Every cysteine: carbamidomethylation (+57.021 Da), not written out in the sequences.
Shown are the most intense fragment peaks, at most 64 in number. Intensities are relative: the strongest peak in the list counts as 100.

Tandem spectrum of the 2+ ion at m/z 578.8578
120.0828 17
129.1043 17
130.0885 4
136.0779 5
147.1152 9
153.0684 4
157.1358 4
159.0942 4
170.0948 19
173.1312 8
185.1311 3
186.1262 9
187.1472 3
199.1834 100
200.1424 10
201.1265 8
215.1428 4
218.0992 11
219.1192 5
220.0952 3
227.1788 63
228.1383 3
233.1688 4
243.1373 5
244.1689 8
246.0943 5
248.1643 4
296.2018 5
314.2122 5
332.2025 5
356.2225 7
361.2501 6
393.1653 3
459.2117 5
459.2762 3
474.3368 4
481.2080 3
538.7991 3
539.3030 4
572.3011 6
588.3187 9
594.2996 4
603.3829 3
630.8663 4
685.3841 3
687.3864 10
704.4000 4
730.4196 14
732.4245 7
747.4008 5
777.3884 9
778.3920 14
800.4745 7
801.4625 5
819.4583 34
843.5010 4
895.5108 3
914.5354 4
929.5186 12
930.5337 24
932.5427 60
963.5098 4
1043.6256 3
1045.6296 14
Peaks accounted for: 199.1834 (a2), 227.1788 (b2), 930.5337 (y10), 129.1043 (y1-H2O), 730.4196 (y8), 147.1152 (y1), 186.1262 (y2-H2O), 296.2018 (b3-H2O), 314.2122 (b3), 130.0885 (y1-NH3), 843.5010 (y9), 228.1383 (internal-LGG), 1043.6256 (y11)
Proposed peptides:
- ILSLGGVAELGK (0.90)
Mods: none
Elemental formula: C52H93N13O16
Monoisotopic mass: 1155.6863 Da
Explained intensity: 40%
Bonds covered: 5 of 11
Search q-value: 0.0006
Source protein: Ribonuclease J (rnjB, A0A1D2KR52)
Residues: 11-22
Organism: Brochothrix thermosphacta
Measured neutral mass: 1155.701 Da
Order not fixed by the main ion series: G5-G11

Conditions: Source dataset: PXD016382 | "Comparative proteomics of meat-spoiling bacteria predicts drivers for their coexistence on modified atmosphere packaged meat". Recorded for this sample: material: bacterial cells; medium: meat simulation medium; time: exponential growth phase. The digest was prepared with trypsin. Acquisition details: instrument Q Exactive HF-X, fragmentation HCD.